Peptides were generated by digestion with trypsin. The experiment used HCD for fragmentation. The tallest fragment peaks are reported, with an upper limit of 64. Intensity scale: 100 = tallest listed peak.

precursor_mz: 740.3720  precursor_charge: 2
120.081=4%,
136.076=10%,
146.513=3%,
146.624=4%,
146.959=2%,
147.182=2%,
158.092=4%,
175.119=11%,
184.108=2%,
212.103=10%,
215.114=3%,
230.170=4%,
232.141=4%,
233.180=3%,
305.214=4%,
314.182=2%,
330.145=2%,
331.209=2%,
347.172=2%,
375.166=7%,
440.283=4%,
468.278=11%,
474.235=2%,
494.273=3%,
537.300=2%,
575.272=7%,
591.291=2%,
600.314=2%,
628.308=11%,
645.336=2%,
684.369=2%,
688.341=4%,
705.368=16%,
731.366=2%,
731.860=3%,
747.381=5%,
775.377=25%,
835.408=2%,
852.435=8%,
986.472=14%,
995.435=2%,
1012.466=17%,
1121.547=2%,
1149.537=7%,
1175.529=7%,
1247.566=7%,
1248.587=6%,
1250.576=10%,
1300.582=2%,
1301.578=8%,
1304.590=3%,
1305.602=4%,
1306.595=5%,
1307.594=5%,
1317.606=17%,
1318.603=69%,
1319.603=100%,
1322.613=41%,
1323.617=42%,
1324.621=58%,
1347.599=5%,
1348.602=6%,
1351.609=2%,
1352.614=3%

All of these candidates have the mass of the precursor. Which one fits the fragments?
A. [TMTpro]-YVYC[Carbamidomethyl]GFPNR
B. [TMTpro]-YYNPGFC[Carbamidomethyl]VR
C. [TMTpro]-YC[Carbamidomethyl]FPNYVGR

Option C. The number of matched b and y ions is 4 for A, 4 for B and 12 for C.

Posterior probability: 0.99
Annotated peaks:
| m/z | ion |
|---|---|
| 175.119 | y1+ |
| 232.141 | y2+ |
| 331.209 | y3+ |
| 494.273 | y4+ |
| 705.368 | y6+ |
| 852.435 | y7+ |
| 1012.466 | y8+ |
| 468.278 | b1+ |
| 628.308 | b2+ |
| 775.377 | b3+ |
| 986.472 | b5+ |
| 1149.537 | b6+ |
| 158.092 | y1-NH3+ |
| 215.114 | y2-NH3+ |
| 314.182 | y3-NH3+ |
| 591.291 | y5-NH3+ |
| 688.341 | y6-NH3+ |
| 835.408 | y7-NH3+ |
| 995.435 | y8-NH3+ |
| 440.283 | a1+ |
| 600.314 | a2+ |
| 747.381 | a3+ |
| 1121.547 | a6+ |
| 731.366 | precursor-H2O++ |
| 731.860 | precursor-NH3++ |
| 375.166 | internal PNY |
| 474.235 | internal PNYV |
| 120.081 | Imm-F |
| 136.076 | Imm-Y |
| 305.214 | intact tag |